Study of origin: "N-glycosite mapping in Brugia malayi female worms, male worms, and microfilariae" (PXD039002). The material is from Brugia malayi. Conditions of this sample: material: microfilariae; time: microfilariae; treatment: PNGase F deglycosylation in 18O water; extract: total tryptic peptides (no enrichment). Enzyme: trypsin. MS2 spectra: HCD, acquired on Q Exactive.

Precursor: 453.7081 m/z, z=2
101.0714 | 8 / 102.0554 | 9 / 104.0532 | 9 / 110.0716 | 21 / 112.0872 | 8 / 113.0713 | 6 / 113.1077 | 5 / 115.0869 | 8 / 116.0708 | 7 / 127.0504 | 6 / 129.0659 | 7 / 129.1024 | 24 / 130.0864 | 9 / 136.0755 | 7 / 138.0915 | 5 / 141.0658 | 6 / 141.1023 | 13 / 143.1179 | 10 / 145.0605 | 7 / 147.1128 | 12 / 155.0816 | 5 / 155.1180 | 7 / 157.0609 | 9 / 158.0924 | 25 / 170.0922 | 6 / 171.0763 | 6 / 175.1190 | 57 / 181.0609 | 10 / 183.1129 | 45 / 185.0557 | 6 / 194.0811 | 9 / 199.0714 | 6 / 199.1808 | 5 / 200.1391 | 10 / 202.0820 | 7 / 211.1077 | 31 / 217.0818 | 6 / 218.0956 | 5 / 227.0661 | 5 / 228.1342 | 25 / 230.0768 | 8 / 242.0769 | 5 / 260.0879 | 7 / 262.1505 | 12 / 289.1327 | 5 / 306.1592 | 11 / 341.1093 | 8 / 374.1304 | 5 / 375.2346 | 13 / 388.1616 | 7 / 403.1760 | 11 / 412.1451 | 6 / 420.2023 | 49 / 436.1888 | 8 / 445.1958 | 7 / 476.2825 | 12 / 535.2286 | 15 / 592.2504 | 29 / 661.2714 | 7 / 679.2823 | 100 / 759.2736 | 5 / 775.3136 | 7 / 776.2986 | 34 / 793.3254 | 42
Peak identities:
y1	175.1190
y2	306.1592
y3	420.2023
y4	535.2286
y5	592.2504
y6	679.2823
y7	793.3254
b2	228.1342
y1-NH3	158.0924
y2-NH3	289.1327
y3-NH3	403.1760
y6-H2O	661.2714
y7-H2O	775.3136
y7-NH3	776.2986
y7-H2O²⁺	388.1616
b2-NH3	211.1077
a2	200.1391
parent-NH3²⁺	445.1958
SG-H2O internal	127.0504
SG internal	145.0605
NS internal	202.0820
DN internal	230.0768
SGD-H2O internal	242.0769
SGD internal	260.0879
NSGD internal	374.1304
imm M	104.0532
imm R-NH3	112.0872
Best match: LNSGDNMR (confidence 99%)
Modified residues: none; Theoretical neutral mass: 905.4025 Da; Mass error: -1.0 ppm; Protein match: BMA-LMN-1, isoform c (Bma-lmn-1, A0A1I9G628); Protein positions: 173-180; Observed mass: 905.402 Da